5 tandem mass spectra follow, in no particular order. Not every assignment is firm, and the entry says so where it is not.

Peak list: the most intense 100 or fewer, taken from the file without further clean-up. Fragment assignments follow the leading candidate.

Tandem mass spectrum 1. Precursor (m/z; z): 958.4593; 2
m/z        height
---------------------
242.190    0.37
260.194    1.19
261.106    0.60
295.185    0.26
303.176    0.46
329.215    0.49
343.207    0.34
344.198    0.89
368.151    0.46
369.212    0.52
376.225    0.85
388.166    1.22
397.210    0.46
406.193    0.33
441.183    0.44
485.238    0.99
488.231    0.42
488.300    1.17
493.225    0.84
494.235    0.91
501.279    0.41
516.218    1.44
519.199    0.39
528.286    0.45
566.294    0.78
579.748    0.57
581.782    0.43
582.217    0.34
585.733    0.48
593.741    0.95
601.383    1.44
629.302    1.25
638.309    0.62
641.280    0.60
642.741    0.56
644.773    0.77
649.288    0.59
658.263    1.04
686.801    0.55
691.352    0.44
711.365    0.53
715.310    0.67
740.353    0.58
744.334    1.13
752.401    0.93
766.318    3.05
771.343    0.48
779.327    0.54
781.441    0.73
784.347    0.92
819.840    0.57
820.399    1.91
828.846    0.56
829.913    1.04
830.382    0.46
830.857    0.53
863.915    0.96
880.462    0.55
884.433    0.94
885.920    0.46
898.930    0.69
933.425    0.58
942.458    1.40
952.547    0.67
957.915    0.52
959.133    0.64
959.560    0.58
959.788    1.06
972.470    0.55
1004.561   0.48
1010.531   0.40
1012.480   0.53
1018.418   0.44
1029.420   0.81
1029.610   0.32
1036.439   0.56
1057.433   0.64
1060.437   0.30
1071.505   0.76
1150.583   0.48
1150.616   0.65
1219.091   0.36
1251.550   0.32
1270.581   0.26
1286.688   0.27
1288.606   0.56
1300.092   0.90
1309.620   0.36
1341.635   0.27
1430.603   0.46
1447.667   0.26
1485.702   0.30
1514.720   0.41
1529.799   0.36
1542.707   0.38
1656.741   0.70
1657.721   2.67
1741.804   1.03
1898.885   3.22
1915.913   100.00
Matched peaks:
ion	m/z
y(2)	260.194
b(3)	388.166
y(4)	488.300
b(4)	516.218
y(5)	601.383
b(5)	629.302
b(6)	744.334
y(6)	752.401
y(13)-NH3++	820.399
y(7)	880.462
y(14)-NH3++	884.433
b(8)-H2O	1018.418
b(8)	1036.439
y(10)-NH3	1270.581
Peptide call: MQQQLDEYQELLDIK, carrying a sodium ion in place of a proton (+21.982 Da) at an undetermined site (40%); or none of these (60%)

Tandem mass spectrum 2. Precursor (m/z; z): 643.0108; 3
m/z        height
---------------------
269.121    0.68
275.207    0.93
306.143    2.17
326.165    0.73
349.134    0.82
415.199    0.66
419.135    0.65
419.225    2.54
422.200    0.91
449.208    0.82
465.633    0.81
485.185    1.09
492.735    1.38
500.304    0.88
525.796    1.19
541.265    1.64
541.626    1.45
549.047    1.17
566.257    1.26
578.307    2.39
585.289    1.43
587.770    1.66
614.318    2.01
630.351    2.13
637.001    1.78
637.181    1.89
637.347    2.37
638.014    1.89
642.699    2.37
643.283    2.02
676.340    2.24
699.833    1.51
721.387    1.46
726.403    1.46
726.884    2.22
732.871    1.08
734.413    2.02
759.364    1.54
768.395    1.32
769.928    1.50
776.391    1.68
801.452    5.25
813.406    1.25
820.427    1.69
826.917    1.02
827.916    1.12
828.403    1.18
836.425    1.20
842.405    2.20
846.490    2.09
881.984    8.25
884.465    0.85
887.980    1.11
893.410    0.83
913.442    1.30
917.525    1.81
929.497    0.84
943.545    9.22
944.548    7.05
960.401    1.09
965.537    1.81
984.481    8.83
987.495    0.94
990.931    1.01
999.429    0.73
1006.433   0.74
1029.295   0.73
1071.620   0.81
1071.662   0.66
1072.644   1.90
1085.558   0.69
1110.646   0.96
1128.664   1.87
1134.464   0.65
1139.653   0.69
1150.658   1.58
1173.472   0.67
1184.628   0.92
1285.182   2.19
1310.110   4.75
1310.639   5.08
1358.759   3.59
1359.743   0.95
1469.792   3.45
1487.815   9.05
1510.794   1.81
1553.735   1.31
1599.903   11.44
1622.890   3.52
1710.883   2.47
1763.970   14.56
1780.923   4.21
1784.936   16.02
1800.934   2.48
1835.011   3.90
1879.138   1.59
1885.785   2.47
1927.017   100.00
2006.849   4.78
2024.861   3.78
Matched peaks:
ion	m/z
y(2)	275.207
b(3)	306.143
b(4)	419.225
b(9)++	492.735
b(10)++	541.265
precursor-H2O+++	637.001
b(15)++	826.917
y(7)	846.490
y(15)-NH3++	884.465
y(8)	943.545
y(8) isotope	944.548
b(9)	984.481
y(9)	1071.620
y(10)-H2O	1110.646
y(10)	1128.664
b(16)	1780.923
y(15)	1784.936
precursor	1927.017
Peptide call: AAYLQETGKPLDETLKK and a sodium ion in place of a proton (+21.982 Da), position not fixed by the fragments (90%)

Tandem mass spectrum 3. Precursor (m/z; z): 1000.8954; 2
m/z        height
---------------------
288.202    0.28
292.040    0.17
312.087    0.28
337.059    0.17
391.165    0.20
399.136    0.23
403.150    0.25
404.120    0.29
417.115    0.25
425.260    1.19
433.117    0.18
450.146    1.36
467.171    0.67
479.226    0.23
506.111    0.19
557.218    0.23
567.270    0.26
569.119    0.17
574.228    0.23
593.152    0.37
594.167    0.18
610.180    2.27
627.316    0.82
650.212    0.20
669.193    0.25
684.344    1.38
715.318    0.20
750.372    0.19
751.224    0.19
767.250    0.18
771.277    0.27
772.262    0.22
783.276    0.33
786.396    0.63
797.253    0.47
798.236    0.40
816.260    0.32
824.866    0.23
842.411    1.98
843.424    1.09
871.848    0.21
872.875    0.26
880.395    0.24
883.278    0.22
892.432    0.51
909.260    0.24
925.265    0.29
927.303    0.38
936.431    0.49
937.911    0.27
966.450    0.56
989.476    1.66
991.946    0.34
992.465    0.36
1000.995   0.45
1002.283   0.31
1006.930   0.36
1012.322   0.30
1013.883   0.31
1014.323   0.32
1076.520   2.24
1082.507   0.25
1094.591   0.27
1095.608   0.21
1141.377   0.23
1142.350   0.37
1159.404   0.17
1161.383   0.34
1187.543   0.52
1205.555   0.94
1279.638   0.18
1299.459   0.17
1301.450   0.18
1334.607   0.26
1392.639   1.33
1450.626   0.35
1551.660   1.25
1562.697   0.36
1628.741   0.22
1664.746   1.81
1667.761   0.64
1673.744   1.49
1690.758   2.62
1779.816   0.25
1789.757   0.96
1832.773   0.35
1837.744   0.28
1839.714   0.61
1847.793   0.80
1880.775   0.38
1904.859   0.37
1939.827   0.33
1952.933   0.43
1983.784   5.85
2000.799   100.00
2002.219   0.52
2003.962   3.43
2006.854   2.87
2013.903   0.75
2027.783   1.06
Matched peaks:
ion	m/z
y(2)	288.202
b(2)	337.059
y(3)	425.260
b(3)-NH3	433.117
b(3)	450.146
b(4)-NH3	593.152
b(4)	610.180
y(5)	627.316
y(6)	684.344
y(8)	842.411
y(9)	989.476
b(8)	1012.322
y(10)	1076.520
b(9)-H2O	1141.377
b(9)-NH3	1142.350
b(9)	1159.404
y(11)-H2O	1187.543
y(11)	1205.555
b(11)-H2O	1299.459
y(12)	1334.607
y(14)	1551.660
y(15)	1664.746
precursor	2000.799
Peptide call: C[Cysteinyl]NLC[Carbamidomethyl]GEESFGTGSDHLR (40%); or none of these (60%)

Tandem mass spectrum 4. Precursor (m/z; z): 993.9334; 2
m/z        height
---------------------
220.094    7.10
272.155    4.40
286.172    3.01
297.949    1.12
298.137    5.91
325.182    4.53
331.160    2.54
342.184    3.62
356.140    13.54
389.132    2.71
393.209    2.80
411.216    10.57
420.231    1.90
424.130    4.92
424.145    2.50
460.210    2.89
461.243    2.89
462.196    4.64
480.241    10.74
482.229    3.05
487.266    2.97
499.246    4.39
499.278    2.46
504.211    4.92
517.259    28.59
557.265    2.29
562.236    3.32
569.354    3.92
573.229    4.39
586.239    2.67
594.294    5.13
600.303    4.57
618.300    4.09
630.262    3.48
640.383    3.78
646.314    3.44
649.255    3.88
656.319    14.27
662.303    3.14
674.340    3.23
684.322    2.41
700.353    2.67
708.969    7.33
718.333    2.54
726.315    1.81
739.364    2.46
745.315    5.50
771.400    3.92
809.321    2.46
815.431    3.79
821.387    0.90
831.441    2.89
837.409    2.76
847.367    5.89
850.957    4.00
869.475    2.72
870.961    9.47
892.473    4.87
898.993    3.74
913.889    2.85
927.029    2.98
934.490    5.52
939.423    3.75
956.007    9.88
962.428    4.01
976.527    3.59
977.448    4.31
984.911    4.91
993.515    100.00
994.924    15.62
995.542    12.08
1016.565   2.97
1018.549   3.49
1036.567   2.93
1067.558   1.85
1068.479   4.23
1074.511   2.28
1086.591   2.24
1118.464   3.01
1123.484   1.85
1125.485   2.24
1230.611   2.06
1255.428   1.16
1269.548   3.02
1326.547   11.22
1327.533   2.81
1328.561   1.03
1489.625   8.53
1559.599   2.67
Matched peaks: -
Peptide call: none found

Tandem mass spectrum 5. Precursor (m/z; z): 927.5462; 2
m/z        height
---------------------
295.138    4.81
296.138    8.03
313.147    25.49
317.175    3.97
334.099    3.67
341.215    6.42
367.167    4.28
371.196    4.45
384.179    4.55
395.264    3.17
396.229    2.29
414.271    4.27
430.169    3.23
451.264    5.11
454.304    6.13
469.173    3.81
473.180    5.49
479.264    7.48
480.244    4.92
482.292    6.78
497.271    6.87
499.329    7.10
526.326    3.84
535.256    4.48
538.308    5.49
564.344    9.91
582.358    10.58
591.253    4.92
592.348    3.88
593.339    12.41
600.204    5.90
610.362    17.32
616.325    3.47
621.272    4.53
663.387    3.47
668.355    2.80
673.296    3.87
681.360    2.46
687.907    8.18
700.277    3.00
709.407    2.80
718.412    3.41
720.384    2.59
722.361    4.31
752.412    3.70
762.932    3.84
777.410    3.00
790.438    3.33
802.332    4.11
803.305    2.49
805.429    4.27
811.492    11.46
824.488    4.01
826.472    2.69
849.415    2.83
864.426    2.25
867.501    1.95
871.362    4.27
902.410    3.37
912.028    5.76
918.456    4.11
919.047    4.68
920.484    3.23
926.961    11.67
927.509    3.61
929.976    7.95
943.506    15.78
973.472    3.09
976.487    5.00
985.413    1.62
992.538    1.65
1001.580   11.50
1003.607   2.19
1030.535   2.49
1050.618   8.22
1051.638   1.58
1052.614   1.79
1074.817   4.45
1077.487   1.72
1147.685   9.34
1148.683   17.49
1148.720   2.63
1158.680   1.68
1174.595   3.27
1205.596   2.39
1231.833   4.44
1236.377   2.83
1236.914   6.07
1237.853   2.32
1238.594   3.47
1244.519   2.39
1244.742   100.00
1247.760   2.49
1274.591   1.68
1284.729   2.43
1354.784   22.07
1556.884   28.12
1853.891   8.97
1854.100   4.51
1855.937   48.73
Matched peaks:
ion	m/z
b(4)	395.264
y(4)	414.271
a(5)	454.304
b(5)	482.292
a(6)	582.358
b(6)-H2O	592.348
b(6)-NH3	593.339
b(6)	610.362
y(8)	811.492
y(17)-H2O++	826.472
precursor-NH3++	919.047
y(11)	1050.618
y(12)	1147.685
y(13)	1244.742
y(16)	1556.884
Peptide call: ALLPSQPPPAAVNALGLPK (90%)
Modifications: none
Share of listed intensity explained: 33%
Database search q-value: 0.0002
Stretches of unproven order: A1-L3, P9-A11, V12-L15, G16-K19

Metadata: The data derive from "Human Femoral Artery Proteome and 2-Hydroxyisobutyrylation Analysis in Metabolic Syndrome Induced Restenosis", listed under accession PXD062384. Taxonomy: Homo sapiens. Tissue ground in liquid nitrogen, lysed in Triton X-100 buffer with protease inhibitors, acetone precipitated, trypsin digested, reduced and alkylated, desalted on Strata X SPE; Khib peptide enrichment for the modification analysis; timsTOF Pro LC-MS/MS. For digestion, trypsin was used. Tandem mass spectra were obtained on timsTOF Pro. These are deconvoluted peaks, so an ion of higher charge, the precursor included, can appear at its 1+ m/z.